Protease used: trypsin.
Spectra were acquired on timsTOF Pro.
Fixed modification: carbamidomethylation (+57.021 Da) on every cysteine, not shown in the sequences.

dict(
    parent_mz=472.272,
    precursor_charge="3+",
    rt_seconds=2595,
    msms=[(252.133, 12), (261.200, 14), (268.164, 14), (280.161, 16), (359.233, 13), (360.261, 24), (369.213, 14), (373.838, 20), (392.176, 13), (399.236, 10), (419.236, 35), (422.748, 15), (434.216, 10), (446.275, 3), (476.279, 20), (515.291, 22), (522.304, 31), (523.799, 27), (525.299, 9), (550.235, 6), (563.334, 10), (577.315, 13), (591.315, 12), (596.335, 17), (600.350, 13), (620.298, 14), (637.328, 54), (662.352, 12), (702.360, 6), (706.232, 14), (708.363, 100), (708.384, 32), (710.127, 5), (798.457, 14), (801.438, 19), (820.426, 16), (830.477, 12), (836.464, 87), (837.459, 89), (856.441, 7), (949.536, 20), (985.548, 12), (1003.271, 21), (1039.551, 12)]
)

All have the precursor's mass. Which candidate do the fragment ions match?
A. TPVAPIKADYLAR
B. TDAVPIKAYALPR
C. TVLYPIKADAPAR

TPVAPIKADYLAR, choice A. Matched b and y ions: 8 for A, 0 for B and 0 for C.

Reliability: 99%
Fragment ions: 359.23: y3, 522.30: y4, 637.33: y5, 708.36: y6, 836.46: y7, 949.54: y8, 523.80: y9²⁺, 369.21: b4, 620.30: y5-NH3, 515.29: y9-NH3²⁺, 600.35: y11-NH3²⁺, 280.16: b3-H2O, 1039.55: b10-NH3, 268.16: internal PVA, 525.30: internal PIKAD